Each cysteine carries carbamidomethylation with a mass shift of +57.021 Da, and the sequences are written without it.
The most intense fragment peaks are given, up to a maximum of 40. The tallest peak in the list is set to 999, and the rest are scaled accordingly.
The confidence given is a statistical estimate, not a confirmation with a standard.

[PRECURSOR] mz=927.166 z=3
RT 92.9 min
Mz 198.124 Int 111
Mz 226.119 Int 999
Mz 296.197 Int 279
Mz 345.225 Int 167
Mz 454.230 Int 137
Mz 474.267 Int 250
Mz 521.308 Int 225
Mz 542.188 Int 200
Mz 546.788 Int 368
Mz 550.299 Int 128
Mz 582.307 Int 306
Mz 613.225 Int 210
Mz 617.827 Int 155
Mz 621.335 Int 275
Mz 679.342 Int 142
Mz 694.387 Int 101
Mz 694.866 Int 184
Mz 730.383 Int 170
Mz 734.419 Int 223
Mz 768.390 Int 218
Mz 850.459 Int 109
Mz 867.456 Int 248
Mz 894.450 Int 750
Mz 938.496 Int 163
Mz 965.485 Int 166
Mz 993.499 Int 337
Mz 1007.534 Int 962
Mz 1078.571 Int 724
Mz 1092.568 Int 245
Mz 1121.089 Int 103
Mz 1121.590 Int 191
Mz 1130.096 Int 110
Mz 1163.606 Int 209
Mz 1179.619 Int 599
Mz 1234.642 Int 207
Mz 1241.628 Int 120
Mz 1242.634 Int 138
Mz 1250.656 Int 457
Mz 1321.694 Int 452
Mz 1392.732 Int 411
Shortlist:
1) [Delta:H(2)C(2)]-VGIPQPGGLESLNVAAATAICLFEAVR - 75%
Precursor neutral mass: 2778.476 Da
Interpreted peaks:
Mz 198.124 Int 111 (internal PQ-CO)
Mz 226.119 Int 999 (internal PQ)
Mz 296.197 Int 279 (b3)
Mz 345.225 Int 167 (y3)
Mz 454.230 Int 137 (internal PGGLE)
Mz 474.267 Int 250 (y4)
Mz 521.308 Int 225 (b5)
Mz 542.188 Int 200 (?)
Mz 546.788 Int 368 (?)
Mz 550.299 Int 128 (internal PQPGGL)
Mz 582.307 Int 306 (?)
Mz 613.225 Int 210 (?)
Mz 617.827 Int 155 (?)
Mz 621.335 Int 275 (y5)
Mz 679.342 Int 142 (?)
Mz 694.387 Int 101 (?)
Mz 694.866 Int 184 (?)
Mz 730.383 Int 170 (?)
Mz 734.419 Int 223 (y6)
Mz 768.390 Int 218 (?)
Mz 850.459 Int 109 (?)
Mz 867.456 Int 248 (?)
Mz 894.450 Int 750 (y7)
Mz 938.496 Int 163 (?)
Mz 965.485 Int 166 (?)
Mz 993.499 Int 337 (?)
Mz 1007.534 Int 962 (y8)
Mz 1078.571 Int 724 (y9)
Mz 1092.568 Int 245 (?)
Mz 1121.089 Int 103 (y22-H2O++)
Mz 1121.590 Int 191 (y22-NH3++)
Mz 1130.096 Int 110 (y22++)
Mz 1163.606 Int 209 (?)
Mz 1179.619 Int 599 (y10)
Mz 1234.642 Int 207 (?)
Mz 1241.628 Int 120 (?)
Mz 1242.634 Int 138 (?)
Mz 1250.656 Int 457 (y11)
Mz 1321.694 Int 452 (y12)
Mz 1392.732 Int 411 (y13)

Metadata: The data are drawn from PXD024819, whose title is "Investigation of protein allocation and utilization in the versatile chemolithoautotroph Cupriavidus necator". This one is from Cupriavidus necator H16. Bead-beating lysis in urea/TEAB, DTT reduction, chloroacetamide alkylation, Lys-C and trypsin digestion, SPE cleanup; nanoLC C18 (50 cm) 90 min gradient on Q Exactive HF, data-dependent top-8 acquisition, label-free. The sample: strain: H16 (DSM 428); genome: GCA_000009285.2; material: whole cells; setting: chemostat steady state; medium: minimal medium, ammonium limitation (fructose carbon source); dilution rate: 0.25 per hour. Digestion protease: trypsin. The fragmentation method was HCD, and the measurements were made on Q Exactive HF.